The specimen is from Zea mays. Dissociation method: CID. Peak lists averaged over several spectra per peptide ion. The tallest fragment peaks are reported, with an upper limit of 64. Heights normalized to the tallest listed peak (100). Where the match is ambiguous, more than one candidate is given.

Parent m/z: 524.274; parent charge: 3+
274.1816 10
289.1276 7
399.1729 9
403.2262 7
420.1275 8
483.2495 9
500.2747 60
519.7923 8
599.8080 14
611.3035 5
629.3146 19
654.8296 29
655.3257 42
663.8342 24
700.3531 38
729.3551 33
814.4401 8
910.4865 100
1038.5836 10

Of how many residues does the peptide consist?
Residues: 13.

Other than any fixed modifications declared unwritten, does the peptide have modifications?
Yes. The peptide carries the following: carbamidomethylation on C4.

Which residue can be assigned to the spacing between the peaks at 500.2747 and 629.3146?
Here the gap is 129.0399, a match for glutamate (E) with its residue mass of 129.0426.

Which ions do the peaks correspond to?
y2 +VR = 274.1816, y3 +E = 403.2262, y4 +P = 500.2747, y5 +E = 629.3146, y6 +A = 700.3531, y8 +PL = 910.4865, y9 +K = 1038.5836, y9(2+) = 519.7923, y10(2+) +C(cam) = 599.8080, y11(2+) +Q = 663.8342, y12(2+) +M = 729.3551, y4-NH3 = 483.2495, y5-H2O = 611.3035, y11-H2O(2+) = 654.8296, y11-NH3(2+) = 655.3257, internal-C(cam)K = 289.1276, internal-MQC(cam) = 420.1275

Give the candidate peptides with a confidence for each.
LMQC(cam)KPLAEPEVR
Confidence: 0.99

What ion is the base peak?
The identity of the m/z 910.4865 peak is y8: the last 8 residues (PLAEPEVR), charge 1+.